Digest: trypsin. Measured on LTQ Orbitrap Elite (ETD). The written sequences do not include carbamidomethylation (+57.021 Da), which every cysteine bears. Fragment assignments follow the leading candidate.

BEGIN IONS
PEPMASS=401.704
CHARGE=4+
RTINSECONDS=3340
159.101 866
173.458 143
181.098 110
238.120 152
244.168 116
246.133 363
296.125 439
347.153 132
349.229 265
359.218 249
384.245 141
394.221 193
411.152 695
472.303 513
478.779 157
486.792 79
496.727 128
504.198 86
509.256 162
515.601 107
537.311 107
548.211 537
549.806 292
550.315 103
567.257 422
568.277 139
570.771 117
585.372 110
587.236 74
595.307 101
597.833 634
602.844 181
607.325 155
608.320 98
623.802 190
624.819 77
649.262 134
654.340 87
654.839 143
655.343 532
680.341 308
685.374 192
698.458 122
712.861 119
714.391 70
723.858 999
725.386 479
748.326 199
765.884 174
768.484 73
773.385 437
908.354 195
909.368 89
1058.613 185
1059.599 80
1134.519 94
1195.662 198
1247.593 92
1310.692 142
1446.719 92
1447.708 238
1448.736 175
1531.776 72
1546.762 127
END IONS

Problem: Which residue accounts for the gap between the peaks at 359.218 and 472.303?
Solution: The residue mass of leucine or isoleucine (L/I) is 113.084, which matches the gap of 113.085.

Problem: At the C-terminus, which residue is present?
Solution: Residue: arginine (R).

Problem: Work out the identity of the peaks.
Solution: 159.101: z1, 181.098: c1, 246.133: z2, 296.125: c2, 349.229: z6++, 359.218: z3, 411.152: c3, 472.303: z4, 478.779: z8++, 548.211: c4, 567.257: c9++, 585.372: y5, 597.833: z10++, 623.802: c10++, 649.262: c5, 655.343: z11++, 680.341: c11++, 698.458: z6+H, 712.861: z12++, 723.858: c12++, 748.326: c6, 908.354: c7, 1058.613: z9+H, 1195.662: z10+H, 1310.692: z11+H, 1446.719: c12

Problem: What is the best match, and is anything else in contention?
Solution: YDDHTVCKPLISR
Reliability: confident